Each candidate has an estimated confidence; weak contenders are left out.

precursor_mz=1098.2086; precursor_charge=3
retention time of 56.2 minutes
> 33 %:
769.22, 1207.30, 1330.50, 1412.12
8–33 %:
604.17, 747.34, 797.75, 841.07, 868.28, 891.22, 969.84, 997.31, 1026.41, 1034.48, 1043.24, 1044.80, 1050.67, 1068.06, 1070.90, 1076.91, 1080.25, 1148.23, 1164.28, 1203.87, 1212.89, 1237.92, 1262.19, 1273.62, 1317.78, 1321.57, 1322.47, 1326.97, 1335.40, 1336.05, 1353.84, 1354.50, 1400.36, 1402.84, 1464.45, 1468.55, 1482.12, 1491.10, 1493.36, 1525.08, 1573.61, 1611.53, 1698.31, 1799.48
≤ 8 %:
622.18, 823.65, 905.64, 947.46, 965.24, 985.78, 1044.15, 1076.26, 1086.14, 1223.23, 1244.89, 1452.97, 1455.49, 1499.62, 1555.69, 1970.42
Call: AATILYNAFEM(ox)IKESTGNDPLEVFEQAM(ox)K
Certainty: 0.99
Mods: oxidation on M11 and oxidation on M28 | Elemental formula: C145H226N34O49S2 | Monoisotopic mass: 3291.5679 Da | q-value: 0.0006 | Source protein: Small ribosomal subunit protein uS7 (rpsG, A0A2T5IPA7) | Residues: 39-67 | Species: Trichococcus patagoniensis | Order not fixed by the main ion series: E10-M11, S15-T16, G17-N18, P20-L21, Q26-M28
Annotated peaks:
604.17,y10(2+) or y5-H2O
622.18,y5
747.34,b7 or y13(2+)
769.22,y6
868.28,y7
891.22,b16-H2O(2+)
905.64,y16(2+)
965.24,b9
969.84,y17(2+)
985.78,b18(2+)
997.31,y8
1026.41,y18(2+)
1034.48,b19-H2O(2+)
1043.24,b19(2+)
1050.67,y27(3+)
1076.26,b10-H2O
1148.23,b21(2+)
1164.28,y20(2+)
1203.87,b22-H2O(2+)
1207.30,y10
1212.89,b22(2+)
1223.23,b11-H2O
1237.92,y21(2+)
1262.19,b23(2+)
1273.62,y22(2+)
1321.57,y23-H2O(2+)
1322.47,y11
1326.97,b24-H2O(2+)
1330.50,y23(2+)
1336.05,b24(2+)
1354.50,b12
1400.36,b25(2+)
1412.12,y24(2+)
1455.49,b26-H2O(2+)
1464.45,b26(2+) or b13-H2O
1468.55,y25(2+)
1491.10,b27-H2O(2+)
1493.36,y13
1525.08,y26(2+)
1573.61,b28(2+)
1611.53,b14
1799.48,b16

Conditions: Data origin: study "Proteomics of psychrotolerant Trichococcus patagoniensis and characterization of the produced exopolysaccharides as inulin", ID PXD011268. Species sampled: Trichococcus patagoniensis. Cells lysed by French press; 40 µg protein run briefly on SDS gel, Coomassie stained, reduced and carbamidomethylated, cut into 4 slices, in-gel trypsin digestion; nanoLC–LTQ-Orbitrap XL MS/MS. Protease for the digest: trypsin. Which fragmentation method? CID. The fragment scans are low resolution (about ±0.5 m/z).